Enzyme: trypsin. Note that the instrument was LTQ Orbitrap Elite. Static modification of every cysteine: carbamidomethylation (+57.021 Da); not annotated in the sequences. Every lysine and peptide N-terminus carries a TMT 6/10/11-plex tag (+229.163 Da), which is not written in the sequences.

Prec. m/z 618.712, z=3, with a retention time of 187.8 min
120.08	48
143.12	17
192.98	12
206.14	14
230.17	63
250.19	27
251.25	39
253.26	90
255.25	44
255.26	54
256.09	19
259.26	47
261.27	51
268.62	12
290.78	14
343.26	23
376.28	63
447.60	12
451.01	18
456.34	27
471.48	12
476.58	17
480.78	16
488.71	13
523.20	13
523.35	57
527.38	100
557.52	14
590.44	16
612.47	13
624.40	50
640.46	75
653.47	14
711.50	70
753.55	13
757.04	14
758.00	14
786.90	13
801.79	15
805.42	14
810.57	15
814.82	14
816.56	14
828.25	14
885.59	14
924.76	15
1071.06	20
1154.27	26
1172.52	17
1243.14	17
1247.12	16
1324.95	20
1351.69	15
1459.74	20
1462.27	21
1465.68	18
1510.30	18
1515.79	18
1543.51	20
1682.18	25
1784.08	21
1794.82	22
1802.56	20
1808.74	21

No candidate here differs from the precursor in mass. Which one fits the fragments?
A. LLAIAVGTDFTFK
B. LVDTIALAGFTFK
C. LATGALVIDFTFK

A. The counts of b and y ions that match are 9 for A, 4 for B and 4 for C.

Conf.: 99%
Labelled peaks:
527.38: b3
640.46: b4
711.50: b5
376.28: y1
230.17: tag ion
523.35: y2
624.40: y3
120.08: immonium F
456.34: b2
343.26: b1
810.57: b6
612.47: a4